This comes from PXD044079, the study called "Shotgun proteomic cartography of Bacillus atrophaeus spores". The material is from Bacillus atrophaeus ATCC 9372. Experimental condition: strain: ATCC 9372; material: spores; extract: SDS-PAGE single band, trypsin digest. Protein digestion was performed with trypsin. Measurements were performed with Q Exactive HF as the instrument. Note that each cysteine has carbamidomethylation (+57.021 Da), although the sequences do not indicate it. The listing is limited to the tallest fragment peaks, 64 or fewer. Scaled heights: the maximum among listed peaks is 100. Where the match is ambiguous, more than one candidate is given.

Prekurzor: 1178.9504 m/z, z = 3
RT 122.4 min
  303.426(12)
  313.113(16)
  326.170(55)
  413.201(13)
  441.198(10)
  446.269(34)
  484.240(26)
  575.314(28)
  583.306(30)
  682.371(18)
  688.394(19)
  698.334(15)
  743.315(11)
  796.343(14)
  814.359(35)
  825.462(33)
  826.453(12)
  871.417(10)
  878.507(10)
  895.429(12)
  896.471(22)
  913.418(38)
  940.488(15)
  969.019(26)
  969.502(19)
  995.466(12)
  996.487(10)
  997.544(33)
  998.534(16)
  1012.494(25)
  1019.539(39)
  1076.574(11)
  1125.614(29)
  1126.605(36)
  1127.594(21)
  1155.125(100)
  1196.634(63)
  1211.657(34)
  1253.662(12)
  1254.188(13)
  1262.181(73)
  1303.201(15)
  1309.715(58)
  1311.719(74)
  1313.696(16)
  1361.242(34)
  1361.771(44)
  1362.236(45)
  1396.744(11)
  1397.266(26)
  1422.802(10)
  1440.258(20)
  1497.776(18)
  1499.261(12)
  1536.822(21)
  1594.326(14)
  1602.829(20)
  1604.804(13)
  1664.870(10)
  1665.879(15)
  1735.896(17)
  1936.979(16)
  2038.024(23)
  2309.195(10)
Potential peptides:
  NTDPLDSAVVTIGTITGGSAQNIIAQTAHLEGTIR, probability 0.99
Formula: C150H252N44O54
Precursor mass error: -0.9 ppm
Bond coverage: 21 of 34
Taxon: Bacillus atrophaeus
Identified fragments: b3-H2O (313.113), internal DPL (326.170), internal PLDS (413.201), internal DPLD (441.198), y4 (446.269), internal PLDSA (484.240), y5 (575.314), internal PLDSAV (583.306), y6 (688.394), b7 (743.315), b8-H2O (796.343), b8 (814.359), y7 (825.462), b9-H2O (895.429), b9 (913.418), y18++ (940.488), y19++ (969.019), b10-NH3 (995.466), y9 (997.544), b10 (1012.494), y20++ (1019.539), y10 (1125.614), y22++ (1126.605), y23++ (1155.125), y11 (1196.634), y24++ (1211.657), y25-NH3++ (1253.662), y25++ (1262.181), y26-NH3++ (1303.201), y12 (1309.715), y26++ (1311.719), y27++ (1361.242), y28++ (1396.744), y13 (1422.802), y29++ (1440.258), b15 (1497.776), y14 (1536.822), y32-NH3++ (1594.326), y23 (2309.195)